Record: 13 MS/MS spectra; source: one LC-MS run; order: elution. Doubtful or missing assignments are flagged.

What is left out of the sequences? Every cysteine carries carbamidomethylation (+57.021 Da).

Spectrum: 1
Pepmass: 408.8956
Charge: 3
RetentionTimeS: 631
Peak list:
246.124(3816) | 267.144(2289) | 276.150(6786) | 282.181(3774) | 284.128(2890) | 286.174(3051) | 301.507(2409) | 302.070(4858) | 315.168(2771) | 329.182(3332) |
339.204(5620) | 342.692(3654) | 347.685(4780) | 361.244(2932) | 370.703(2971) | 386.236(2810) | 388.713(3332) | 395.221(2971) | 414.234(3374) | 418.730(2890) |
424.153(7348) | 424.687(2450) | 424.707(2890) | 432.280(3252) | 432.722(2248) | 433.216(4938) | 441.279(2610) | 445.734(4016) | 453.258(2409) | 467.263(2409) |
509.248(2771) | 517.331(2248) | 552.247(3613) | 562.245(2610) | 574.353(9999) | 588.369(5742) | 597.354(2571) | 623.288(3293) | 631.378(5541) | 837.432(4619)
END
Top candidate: [+43.0058]-GHGEKVAAALTK, doubtful, 30%; else GHGEK[+43.0058]VAAALTK, doubtful, 5%
These differ only in where the modification sits.
Labelled peaks under the best match:
y3 361.244
b4 424.153
y4 432.280
b9++ 432.722
b5 552.247
y6 574.353

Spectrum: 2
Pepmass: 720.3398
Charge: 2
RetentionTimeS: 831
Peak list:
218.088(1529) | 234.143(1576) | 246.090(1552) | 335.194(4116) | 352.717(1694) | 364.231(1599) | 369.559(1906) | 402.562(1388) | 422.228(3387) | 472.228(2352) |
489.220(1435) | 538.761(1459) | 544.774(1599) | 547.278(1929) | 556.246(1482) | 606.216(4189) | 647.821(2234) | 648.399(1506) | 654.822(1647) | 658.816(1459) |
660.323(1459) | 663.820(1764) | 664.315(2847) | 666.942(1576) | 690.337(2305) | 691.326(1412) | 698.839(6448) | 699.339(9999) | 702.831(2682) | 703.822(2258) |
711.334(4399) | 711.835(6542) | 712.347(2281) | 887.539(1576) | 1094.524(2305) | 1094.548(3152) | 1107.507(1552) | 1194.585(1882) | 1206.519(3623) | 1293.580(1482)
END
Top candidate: [+43.0058]-AMTNLRQCSTSK, leaning, 75%
Labelled peaks:
y2 234.143
b2 246.090
y3 335.194
y4 422.228
y9-NH3++ 538.761
y9++ 547.278
b5-H2O 556.246
p-H2O++ 711.334
p-NH3++ 711.835
b6-H2O 712.347
y10 1194.585
b10 1206.519
b11 1293.580

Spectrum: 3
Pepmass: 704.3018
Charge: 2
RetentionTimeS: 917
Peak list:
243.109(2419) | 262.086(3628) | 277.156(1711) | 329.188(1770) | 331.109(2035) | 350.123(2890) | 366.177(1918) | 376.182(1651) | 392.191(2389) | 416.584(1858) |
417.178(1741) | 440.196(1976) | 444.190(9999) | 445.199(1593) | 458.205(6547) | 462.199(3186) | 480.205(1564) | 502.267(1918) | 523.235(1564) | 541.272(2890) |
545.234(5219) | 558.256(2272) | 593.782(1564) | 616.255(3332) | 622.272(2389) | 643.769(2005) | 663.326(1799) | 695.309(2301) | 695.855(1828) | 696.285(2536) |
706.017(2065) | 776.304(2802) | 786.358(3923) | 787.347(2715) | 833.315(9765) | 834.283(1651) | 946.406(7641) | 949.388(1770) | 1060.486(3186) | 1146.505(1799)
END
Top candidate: M[+15.9949]NSLLGCASSQHS, leaning, 75%
Labelled peaks:
y2 243.109
b2 262.086
b3-H2O 331.109
y4-H2O 440.196
b4-H2O 444.190
y4 458.205
b4 462.199
y5 545.234
b5-NH3 558.256
y12-NH3++ 622.272
p-H2O++ 695.309
y7 776.304
y8 833.315
y9 946.406
y11 1146.505

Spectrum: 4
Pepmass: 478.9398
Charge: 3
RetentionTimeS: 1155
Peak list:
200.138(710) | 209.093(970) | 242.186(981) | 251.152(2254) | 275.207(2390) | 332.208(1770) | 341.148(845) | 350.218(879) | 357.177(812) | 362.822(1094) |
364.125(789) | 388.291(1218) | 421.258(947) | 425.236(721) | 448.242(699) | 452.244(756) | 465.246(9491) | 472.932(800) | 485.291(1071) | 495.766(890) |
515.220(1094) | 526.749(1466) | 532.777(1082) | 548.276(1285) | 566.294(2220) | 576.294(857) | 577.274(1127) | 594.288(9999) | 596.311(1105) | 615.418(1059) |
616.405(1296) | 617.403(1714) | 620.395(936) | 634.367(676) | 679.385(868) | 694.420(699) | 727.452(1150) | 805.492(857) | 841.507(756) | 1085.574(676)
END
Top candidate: HLVDEPQN[+0.9840]LIKK, tentative, 50%; else HLVDEPQ[+0.9840]NLIKK, doubtful, 25%; else HLVDEPQNLIKK at M+1, doubtful, 5%
Labelled peaks under the best match:
IK internal 242.186
b2 251.152
y2 275.207
b3-H2O 332.208
PQN[+0.9840] internal 341.148
b3 350.218
QN[+0.9840]L internal 357.177
y3 388.291
y7++ 421.258
b4 465.246
p-H2O+++ 472.932
a5 566.294
b5 594.288
y5 616.405
y7 841.507
y9 1085.574

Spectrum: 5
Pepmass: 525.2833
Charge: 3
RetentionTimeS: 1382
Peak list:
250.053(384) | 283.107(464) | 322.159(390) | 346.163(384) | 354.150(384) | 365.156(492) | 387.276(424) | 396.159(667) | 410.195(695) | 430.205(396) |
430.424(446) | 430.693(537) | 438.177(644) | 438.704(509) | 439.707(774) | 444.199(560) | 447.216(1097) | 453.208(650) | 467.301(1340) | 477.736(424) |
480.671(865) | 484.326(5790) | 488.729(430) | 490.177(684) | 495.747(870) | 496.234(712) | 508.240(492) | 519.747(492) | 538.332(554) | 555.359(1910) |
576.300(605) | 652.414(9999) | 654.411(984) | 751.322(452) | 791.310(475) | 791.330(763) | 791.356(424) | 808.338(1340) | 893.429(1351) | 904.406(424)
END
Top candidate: no peptide assigned

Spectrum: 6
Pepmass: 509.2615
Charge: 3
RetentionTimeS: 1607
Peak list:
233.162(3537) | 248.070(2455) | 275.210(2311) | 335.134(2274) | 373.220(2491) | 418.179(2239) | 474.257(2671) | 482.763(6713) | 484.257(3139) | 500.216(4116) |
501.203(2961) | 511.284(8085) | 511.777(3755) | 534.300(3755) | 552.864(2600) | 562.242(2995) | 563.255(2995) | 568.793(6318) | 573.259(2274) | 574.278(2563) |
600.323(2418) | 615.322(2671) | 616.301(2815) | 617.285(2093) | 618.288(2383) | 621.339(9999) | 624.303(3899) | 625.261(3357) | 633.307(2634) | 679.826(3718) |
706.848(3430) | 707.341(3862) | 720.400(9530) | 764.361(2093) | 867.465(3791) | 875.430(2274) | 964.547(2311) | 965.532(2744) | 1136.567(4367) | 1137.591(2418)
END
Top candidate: IFEN[+0.9840]GPFVSCVKK, confident, 99%
Labelled peaks:
a2 233.162
SC internal 248.070
y2 275.210
y8-NH3++ 474.257
y8++ 482.763
y9++ 511.284
y4 534.300
b5 562.242
y10++ 568.793
y5 621.339
y11-H2O++ 624.303
y11++ 633.307
y12++ 706.848
y6 720.400
y7 867.465
y8 964.547
y10 1136.567

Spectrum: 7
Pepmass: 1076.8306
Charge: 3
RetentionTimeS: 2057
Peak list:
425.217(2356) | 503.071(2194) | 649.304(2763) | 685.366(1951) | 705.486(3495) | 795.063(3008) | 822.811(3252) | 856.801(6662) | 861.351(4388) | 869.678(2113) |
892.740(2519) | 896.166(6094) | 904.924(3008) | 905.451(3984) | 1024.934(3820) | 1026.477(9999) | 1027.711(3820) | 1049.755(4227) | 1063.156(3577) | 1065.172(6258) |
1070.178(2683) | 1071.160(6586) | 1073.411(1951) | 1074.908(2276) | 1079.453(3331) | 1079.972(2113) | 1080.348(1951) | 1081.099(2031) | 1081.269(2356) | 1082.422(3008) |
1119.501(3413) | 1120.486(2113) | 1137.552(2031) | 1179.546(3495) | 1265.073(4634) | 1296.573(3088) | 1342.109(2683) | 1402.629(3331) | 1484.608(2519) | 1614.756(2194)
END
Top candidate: none found

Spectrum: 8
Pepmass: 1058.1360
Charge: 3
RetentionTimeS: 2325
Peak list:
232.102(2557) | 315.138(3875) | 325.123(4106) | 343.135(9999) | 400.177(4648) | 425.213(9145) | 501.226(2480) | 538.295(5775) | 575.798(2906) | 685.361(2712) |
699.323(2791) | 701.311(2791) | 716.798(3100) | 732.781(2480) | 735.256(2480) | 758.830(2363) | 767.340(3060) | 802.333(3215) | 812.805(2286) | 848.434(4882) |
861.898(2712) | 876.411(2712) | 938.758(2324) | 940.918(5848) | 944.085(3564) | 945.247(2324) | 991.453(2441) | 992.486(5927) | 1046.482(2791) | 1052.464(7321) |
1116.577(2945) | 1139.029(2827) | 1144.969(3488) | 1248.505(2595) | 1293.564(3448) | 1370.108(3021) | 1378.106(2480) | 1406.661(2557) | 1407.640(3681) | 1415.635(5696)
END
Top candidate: [+43.0058]-NGQPESEDKYGTTTSQLDADGSYFLYSR, doubtful, 35%
Labelled peaks:
a3 315.138
b3-H2O 325.123
b3 343.135
y3 425.213
y4 538.295
y5 685.361
b13-H2O++ 716.798
y6 848.434
y15++ 861.898
y25+++ 944.085
y18++ 991.453
y8 992.486
p-NH3+++ 1052.464
b11 1248.505
y11 1293.564
y12 1406.661
y25++ 1415.635

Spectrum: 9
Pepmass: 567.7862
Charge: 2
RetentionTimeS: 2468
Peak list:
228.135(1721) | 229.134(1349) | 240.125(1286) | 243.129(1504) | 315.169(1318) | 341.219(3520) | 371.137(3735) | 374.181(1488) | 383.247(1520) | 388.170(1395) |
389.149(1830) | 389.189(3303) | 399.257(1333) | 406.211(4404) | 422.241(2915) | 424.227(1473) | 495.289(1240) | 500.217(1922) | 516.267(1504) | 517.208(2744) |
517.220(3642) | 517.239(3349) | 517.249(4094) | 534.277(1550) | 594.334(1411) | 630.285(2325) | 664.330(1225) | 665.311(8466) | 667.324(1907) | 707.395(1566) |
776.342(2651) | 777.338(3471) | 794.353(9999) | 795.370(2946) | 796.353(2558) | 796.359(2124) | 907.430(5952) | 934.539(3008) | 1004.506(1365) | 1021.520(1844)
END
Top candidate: [+43.0058]-ALLEMQQMK, fairly confident, 90%
Labelled peaks:
b2 228.135
b3 341.219
EMQ-H2O internal 371.137
EMQ internal 389.149
y3-NH3 389.189
y3 406.211
EMQQ internal 517.208
y4-NH3 517.239
y4 534.277
y5 665.311
y6-H2O 776.342
y6-NH3 777.338
y6 794.353
y7 907.430

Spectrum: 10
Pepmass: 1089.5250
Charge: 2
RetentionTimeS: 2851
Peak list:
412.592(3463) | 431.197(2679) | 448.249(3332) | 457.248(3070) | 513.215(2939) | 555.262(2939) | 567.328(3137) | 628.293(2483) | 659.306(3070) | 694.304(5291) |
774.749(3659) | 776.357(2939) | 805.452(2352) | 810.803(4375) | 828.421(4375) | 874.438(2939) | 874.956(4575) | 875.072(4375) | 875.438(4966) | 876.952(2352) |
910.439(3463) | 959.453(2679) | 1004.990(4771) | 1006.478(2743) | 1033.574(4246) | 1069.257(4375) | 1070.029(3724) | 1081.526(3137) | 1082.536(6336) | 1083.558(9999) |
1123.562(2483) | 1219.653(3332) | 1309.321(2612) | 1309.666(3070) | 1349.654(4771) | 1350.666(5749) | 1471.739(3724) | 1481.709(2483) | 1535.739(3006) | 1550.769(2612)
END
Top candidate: no reliable match

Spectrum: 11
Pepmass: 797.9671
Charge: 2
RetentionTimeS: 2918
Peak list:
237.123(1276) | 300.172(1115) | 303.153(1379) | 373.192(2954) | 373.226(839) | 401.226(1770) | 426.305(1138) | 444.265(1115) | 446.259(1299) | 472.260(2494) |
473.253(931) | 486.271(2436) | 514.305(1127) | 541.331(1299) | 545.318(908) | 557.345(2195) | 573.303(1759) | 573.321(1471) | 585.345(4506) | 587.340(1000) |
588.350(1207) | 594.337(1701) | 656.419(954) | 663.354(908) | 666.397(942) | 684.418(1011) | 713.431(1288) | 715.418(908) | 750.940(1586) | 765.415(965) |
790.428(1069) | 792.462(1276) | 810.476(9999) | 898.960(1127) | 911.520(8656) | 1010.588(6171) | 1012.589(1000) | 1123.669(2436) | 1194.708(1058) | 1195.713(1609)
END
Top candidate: GLMVALVTPPAVLDAK, tentative, 40%
Labelled peaks:
a4 373.226
b4 401.226
a5 444.265
y4 446.259
b5 472.260
b6 585.345
a7 656.419
b7-H2O 666.397
b7 684.418
y7 713.431
y8-H2O 792.462
y8 810.476
y9 911.520
y10 1010.588
y11 1123.669
y12 1194.708

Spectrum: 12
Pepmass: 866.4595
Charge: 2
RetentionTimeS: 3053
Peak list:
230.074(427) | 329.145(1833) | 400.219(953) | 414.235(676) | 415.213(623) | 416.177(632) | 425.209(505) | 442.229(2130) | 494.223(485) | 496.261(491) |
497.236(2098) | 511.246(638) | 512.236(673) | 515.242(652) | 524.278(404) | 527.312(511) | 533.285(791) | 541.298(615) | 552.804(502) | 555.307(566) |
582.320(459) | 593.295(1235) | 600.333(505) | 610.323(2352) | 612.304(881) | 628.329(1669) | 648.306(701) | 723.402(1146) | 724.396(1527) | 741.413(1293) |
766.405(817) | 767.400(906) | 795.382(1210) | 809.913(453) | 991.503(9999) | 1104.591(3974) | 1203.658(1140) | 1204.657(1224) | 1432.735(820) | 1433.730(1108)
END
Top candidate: ISVNN[+0.9840]VLPVFDNLMR, tentative, 60%; else ISVN[+0.9840]NVLPVFDNLMR, tentative, 40%
These differ only in where the modification sits.
Labelled peaks under the best match:
VNN[+0.9840] internal 329.145
b4 414.235
SVNN[+0.9840] internal 416.177
NN[+0.9840]VL internal 442.229
y8++ 496.261
b5-H2O 511.246
b5-NH3 512.236
y4 533.285
y9++ 552.804
a6 600.333
b6-H2O 610.323
b6 628.329
y5 648.306
b7-H2O 723.402
b7-NH3 724.396
b7 741.413
y13++ 766.405
y6 795.382
y14++ 809.913
y8 991.503
y9 1104.591
y10 1203.658
y10 iso1 1204.657
y12 1432.735
y12 iso1 1433.730

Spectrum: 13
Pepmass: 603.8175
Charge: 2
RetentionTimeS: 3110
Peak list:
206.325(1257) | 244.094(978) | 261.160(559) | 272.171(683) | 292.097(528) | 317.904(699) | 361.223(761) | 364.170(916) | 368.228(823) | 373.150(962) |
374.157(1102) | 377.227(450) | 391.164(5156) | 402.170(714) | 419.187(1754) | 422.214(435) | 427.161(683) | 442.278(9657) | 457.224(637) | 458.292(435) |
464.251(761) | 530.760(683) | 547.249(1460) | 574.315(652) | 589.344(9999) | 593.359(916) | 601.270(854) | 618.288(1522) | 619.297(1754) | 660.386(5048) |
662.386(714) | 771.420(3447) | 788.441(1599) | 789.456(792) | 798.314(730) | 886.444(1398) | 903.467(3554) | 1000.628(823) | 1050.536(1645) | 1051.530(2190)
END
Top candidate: [+43.0058]-LFDQAFGLPR, fairly confident, 90%
Labelled peaks:
DQ internal 244.094
y2 272.171
y3-NH3 368.228
FDQ internal 391.164
b3 419.187
y4 442.278
b4 547.249
y5 589.344
b5 618.288
y6 660.386
y7-NH3 771.420
y7 788.441
y8-NH3 886.444
y8 903.467
y9 1050.536

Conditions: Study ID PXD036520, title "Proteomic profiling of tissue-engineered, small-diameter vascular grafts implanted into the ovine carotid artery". Species sampled: Ovis aries. The sample was digested using trypsin. Measurements were performed with timsTOF Pro as the instrument.